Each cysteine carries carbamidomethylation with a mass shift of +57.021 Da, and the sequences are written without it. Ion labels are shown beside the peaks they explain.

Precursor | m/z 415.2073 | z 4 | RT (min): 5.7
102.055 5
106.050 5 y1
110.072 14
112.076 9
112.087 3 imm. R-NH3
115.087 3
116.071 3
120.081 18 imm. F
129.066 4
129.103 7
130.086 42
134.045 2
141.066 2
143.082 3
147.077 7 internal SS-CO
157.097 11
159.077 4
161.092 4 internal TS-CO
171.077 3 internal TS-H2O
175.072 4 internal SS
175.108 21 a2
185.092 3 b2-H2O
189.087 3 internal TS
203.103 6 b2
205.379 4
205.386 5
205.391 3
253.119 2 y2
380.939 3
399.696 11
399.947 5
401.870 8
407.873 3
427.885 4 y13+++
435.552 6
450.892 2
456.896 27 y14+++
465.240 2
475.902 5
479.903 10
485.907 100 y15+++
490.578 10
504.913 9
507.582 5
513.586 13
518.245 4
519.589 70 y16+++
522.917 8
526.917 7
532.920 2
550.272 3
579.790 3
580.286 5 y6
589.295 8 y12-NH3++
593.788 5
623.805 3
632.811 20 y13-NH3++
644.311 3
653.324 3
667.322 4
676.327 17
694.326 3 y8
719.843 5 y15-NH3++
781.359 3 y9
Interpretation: TTSSSTRRSGGGGGRFS
Assignment confidence: 0.99
Alternative assignments: none found
Mods: none
Theoretical neutral mass: 1656.7928 Da
Source protein: Keratin, type II cytoskeletal 1 (KRT1, P04264)
Taxon: Homo sapiens
Observed mass: 1656.800 Da

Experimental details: Sample species: Homo sapiens. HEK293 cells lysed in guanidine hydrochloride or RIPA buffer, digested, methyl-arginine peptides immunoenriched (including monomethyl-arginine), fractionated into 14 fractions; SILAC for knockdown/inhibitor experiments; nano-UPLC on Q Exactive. Sample details: strain: HEK293; material: cells; method: SILAC labelling; fraction: 01. The technique used to fragment the peptides was HCD.